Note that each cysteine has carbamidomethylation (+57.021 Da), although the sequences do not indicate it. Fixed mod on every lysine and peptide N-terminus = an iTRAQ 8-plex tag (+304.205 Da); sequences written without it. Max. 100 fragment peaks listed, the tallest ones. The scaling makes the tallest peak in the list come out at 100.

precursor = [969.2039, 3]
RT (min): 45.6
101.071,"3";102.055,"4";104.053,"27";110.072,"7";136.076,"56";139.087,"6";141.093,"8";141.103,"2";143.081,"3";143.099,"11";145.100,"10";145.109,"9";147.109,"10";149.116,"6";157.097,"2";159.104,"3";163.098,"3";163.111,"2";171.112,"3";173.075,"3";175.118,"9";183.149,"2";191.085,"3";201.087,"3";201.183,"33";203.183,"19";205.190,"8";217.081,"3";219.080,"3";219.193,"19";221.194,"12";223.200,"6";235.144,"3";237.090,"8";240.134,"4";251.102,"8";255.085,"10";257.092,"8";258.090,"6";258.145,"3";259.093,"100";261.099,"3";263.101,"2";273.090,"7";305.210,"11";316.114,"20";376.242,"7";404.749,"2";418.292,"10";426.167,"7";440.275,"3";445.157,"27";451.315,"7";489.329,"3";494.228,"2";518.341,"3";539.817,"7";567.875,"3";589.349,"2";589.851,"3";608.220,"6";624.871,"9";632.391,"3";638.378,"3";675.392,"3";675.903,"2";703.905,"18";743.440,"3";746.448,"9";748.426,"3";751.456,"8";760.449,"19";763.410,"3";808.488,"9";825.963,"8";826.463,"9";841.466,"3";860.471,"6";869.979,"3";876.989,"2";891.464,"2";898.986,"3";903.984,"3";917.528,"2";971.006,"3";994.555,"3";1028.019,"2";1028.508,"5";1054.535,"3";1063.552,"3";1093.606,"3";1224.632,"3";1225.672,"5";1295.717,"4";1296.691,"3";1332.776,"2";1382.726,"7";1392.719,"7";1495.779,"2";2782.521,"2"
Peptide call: AINKVESYPAAVYQAAMTTLR (prob. 99%)
Bond coverage: 13 of 20
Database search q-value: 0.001
Measured neutral mass: 2904.590 Da
Annotation: {"y1": 175.118, "y7": 763.410, "y8": 891.464, "y9": 1054.535, "y11": 1224.632, "y13": 1392.719, "b1": 376.242, "b2": 489.329, "b4++": 518.341, "b5++": 567.875, "b6++": 632.391, "b7++": 675.903, "b11++": 876.989, "b7-H2O": 1332.776, "b8-H2O++": 748.426, "b12-H2O++": 917.528, "Imm-Q": 101.071, "Imm-E": 102.055, "Imm-M": 104.053, "Imm-Y": 136.076, "tag ion": 305.210}

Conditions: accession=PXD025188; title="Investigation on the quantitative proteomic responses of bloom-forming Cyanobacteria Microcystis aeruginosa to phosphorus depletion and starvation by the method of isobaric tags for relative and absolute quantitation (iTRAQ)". Source organism: Microcystis aeruginosa. The sample: strain: FACHB-905; material: cells; medium: BG-11 with varied phosphorus; time: 7 days; mixed conditions: phosphorus 5.4 mg/L (2 replicates), 0.054 mg/L (3 replicates), 0 mg/L (3 replicates); fraction: SCX fraction 10. Enzymatic digestion was performed using trypsin. The peptide ions were fragmented by HCD; the mass spectrometer was Q Exactive HF.